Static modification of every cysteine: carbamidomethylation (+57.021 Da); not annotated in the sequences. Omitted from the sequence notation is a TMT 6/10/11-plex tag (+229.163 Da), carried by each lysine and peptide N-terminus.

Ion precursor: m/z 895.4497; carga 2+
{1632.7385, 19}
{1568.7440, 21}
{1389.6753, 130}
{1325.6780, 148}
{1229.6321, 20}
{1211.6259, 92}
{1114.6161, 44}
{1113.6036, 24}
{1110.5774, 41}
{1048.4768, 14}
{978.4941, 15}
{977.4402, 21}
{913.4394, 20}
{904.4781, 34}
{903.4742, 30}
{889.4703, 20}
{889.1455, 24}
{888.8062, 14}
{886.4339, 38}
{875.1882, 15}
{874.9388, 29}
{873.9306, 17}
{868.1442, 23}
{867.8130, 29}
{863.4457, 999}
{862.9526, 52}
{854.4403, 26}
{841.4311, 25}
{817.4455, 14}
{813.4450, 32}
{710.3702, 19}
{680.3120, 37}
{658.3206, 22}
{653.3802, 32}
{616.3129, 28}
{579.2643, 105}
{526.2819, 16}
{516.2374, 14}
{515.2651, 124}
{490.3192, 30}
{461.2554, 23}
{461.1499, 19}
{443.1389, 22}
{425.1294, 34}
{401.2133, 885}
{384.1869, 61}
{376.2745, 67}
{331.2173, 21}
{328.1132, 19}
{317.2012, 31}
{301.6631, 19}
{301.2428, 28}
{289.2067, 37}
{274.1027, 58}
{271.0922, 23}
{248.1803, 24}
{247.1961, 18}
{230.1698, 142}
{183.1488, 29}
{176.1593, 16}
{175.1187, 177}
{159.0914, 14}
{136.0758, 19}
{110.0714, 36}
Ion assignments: 175.1187: y1 +R, 401.2133: y3 +PE, 516.2374: y4 +D, 813.4450: y7 +ALL, 1110.5774: y10 +PAE, 1211.6259: y11 +T, 317.2012: b1 +S, 579.2643: b3 +M(ox)D, 680.3120: b4 +T, 977.4402: b7 +PAE, 1048.4768: b8 +A, 1389.6753: b11 +LLD, 384.1869: y3-NH3, 515.2651: b3-CH4SO, 616.3129: b4-CH4SO, 913.4394: b7-CH4SO, 1325.6780: b11-CH4SO, 289.2067: a1, 863.4457: precursor-CH4SO²⁺, 886.4339: precursor-H2O²⁺, 230.1698: intact tag
Ranked matches:
#1 SM(ox)DTPAEALLDPER	near certain
Elemental formula: C72[13C]4H125N18[15N]O28S | Share of listed intensity explained: 74% | Backbone bonds with an ion: 8 of 13 | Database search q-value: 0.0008

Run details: The origin of the sample is Oceanidesulfovibrio marinus. The protease used was trypsin. How were the spectra acquired? On Q Exactive Plus, using HCD.